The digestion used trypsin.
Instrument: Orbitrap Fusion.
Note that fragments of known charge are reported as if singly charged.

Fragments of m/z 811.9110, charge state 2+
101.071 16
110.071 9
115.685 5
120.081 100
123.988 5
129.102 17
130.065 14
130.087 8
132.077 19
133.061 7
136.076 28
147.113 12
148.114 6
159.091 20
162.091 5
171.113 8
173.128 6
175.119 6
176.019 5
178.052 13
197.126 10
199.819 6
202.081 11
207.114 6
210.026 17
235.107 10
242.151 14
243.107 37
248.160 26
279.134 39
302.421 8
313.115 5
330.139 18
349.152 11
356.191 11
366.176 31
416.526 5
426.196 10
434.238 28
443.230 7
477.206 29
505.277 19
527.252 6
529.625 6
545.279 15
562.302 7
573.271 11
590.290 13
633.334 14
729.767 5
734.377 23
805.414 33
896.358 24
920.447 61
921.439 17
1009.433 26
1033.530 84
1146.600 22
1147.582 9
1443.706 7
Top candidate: FSNQLLDATQAWTK, probability 99%
Chemical formula: C73H111N19O23; Monoisotopic mass: 1621.8100 Da; Explained intensity: 62%; Order taken from the database: F1-S2
Annotation: 147.113 y1, 248.160 y2, 434.238 y3, 505.277 y4, 633.334 y5, 734.377 y6, 805.414 y7, 920.447 y8, 1033.530 y9, 1146.600 y10, 235.107 b2, 349.152 b3, 477.206 b4, 590.290 b5, 129.102 y1-H2O, 130.087 y1-NH3, 573.271 b5-NH3, 207.114 a2, 202.081 int. SN, 242.151 int. QL, 243.107 int. NQ, 330.139 int. SNQ, 356.191 int. NQL, 101.071 imm. Q, 120.081 imm. F, 159.091 imm. W